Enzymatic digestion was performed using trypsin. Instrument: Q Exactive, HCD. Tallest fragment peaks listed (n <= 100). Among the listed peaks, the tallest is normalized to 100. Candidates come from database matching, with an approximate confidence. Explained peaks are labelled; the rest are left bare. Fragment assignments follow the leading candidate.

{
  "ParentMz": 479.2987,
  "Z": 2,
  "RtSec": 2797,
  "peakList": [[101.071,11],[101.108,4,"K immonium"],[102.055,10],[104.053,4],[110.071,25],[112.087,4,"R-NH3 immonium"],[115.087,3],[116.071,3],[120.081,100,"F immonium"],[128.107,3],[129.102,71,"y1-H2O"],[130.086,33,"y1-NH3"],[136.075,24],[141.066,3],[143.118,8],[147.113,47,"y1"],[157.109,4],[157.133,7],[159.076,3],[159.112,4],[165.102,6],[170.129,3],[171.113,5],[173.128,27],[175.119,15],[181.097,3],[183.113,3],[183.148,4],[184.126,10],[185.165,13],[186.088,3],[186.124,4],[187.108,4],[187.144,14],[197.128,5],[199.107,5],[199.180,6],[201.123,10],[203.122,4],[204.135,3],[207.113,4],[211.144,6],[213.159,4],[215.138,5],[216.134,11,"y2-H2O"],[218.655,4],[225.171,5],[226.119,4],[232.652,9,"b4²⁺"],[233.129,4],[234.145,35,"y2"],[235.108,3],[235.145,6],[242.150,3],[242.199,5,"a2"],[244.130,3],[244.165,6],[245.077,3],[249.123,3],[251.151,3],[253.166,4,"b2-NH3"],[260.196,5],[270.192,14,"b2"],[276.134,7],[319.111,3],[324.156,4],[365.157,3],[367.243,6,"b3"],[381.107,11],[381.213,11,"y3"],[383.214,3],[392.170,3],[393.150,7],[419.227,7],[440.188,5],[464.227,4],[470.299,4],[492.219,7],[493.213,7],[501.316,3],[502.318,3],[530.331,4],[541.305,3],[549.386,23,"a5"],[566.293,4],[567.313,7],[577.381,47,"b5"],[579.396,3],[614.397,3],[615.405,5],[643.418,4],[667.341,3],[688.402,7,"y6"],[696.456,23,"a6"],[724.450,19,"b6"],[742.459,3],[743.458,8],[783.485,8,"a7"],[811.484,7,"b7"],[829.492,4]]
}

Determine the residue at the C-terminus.
Lysine (K).

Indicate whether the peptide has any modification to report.
Nope.

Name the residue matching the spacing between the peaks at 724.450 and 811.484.
The distance between the peaks is 87.034, which fits the residue mass of serine (S), 87.032.

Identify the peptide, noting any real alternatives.
1. RLPPLFSK	0.99

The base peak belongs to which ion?
Ion F immonium is the peak at m/z 120.081: the immonium ion of phenylalanine.

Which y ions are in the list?
y1, y2, y3 and y6.

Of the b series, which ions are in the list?
b2, b3, b4, b5, b6 and b7.